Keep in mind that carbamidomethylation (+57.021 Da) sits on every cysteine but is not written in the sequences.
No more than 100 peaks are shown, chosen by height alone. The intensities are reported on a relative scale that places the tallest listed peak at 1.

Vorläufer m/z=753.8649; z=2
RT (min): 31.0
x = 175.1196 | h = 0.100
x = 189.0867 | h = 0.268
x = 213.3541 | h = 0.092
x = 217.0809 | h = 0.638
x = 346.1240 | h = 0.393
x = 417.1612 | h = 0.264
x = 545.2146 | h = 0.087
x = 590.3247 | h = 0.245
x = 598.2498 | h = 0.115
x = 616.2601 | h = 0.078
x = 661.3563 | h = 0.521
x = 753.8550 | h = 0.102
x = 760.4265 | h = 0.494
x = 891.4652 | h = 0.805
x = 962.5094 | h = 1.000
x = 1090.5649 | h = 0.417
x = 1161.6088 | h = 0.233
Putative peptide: SEEAQAMVASEAKR, very strong, 99%
Chemical formula: C60H103N19O24S | Share of listed intensity explained: 97% | Cleavages seen: 9 of 13
Labelled peaks: 175.12 y1 +R, 590.32 y5, 661.36 y6 +A, 760.43 y7 +V, 891.47 y8 +M, 962.51 y9 +A, 1090.56 y10 +Q, 1161.61 y11 +A, 217.08 b2 +SE, 346.12 b3 +E, 417.16 b4 +A, 545.21 b5 +Q, 616.26 b6 +A, 598.25 b6-H2O, 189.09 a2

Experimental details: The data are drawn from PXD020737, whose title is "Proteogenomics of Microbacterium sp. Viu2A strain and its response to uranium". The sample was obtained from Microbacterium sp. Experimental condition: strain: Viu2A. The peptides come from proteins digested with trypsin. The spectra were recorded on Q Exactive HF.